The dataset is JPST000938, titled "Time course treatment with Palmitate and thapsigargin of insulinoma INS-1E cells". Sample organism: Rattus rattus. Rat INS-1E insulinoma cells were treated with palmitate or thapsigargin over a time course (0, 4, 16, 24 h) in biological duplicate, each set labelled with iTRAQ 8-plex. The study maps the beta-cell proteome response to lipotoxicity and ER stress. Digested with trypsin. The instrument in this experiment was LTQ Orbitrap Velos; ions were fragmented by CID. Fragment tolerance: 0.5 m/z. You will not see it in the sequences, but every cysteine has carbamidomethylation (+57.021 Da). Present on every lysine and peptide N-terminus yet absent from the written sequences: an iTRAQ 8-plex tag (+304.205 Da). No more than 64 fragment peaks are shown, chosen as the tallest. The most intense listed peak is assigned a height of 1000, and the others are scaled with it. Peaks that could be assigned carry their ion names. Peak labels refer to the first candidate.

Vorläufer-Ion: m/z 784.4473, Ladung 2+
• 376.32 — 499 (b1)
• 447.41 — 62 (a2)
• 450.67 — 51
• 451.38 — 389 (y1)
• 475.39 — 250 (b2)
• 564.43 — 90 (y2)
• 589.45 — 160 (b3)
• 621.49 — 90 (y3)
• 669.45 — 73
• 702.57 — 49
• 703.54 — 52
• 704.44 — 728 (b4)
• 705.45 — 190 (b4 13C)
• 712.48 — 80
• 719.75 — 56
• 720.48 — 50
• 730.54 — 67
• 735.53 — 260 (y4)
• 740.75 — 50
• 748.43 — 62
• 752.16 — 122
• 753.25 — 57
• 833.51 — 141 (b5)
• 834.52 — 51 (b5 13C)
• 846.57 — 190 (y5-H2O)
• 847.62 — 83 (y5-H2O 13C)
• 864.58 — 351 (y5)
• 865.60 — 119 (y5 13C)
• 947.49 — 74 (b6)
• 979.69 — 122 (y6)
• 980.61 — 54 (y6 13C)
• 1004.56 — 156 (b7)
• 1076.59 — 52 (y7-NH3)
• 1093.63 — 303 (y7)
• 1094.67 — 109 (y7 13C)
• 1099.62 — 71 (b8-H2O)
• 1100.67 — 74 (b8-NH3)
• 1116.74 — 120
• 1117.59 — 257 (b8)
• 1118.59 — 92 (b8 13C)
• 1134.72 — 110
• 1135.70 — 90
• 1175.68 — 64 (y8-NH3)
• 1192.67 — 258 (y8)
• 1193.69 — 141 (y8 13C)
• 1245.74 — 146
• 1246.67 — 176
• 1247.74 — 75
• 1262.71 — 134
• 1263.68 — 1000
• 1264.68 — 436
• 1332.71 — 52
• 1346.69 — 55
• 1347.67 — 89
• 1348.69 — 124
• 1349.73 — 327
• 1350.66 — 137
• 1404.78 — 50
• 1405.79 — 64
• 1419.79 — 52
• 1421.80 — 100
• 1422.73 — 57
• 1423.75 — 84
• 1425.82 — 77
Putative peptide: AVNDENGLK (0.99)
Modified residues: only the fixed ones; Elemental formula: C53[13C]14H114N18[15N]2O22; Monoisotopic mass: 1566.8827 Da; Precursor mass error: -1.7 ppm; Intensity explained: 56%; Backbone bonds with an ion: 8 of 8; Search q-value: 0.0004; Measured neutral mass: 1566.880 Da